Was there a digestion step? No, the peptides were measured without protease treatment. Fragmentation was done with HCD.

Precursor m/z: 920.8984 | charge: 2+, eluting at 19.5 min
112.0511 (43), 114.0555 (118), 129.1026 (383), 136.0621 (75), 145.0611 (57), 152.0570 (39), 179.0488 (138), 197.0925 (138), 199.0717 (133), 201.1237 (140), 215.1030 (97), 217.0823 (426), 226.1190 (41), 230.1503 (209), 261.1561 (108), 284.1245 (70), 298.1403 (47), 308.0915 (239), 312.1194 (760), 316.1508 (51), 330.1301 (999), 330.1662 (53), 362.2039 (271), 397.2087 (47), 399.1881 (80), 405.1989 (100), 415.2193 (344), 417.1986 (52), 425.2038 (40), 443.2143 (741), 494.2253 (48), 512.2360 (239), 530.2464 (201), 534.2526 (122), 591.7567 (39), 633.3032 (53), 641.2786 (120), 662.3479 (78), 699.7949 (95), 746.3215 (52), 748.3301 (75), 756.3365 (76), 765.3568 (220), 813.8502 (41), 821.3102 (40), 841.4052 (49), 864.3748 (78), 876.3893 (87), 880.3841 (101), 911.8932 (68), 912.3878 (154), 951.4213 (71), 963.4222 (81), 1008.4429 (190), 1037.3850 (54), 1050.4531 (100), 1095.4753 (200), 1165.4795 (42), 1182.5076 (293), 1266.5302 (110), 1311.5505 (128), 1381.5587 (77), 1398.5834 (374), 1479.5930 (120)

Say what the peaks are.
b1+ 114.06
int. SG 145.06
b2-H2O+ 197.09
int. TD-H2O 199.07
int. IS 201.12
b2+ 215.10
int. TD 217.08
int. TK 230.15
y2+ 261.16
int. DIS-H2O 298.14
b3-H2O+ 312.12
int. DIS 316.15
b3+ 330.13
int. TDI 330.17
y3+ 362.20
a4+ 415.22
int. TDIS 417.20
b4-H2O+ 425.20
b4+ 443.21
b5-H2O+ 512.24
b5+ 530.25
y5+ 534.25
y12++ 591.76
b6-H2O+ 641.28
y6+ 662.35
y14++ 699.79
b7+ 746.32
y7-NH3+ 748.33
y15++ 756.34
y7+ 765.36
y16++ 813.85
y17++ 864.37
y8+ 880.38
precursor-H2O++ 911.89
precursor-NH3++ 912.39
y9+ 951.42
y10+ 1008.44
y11+ 1095.48
y12-NH3+ 1165.48
y12+ 1182.51
y13+ 1311.55
y14-NH3+ 1381.56
y14+ 1398.58
b15+ 1479.59

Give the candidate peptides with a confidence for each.
(+42.01)-ATDISESSGADCKGDTKN (prob. 0.99)

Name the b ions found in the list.
b1, b2, b3, b4, b5, b7 and b15.

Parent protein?
Density-regulated protein (Denr, Q9CQJ6), residues 2 to 19.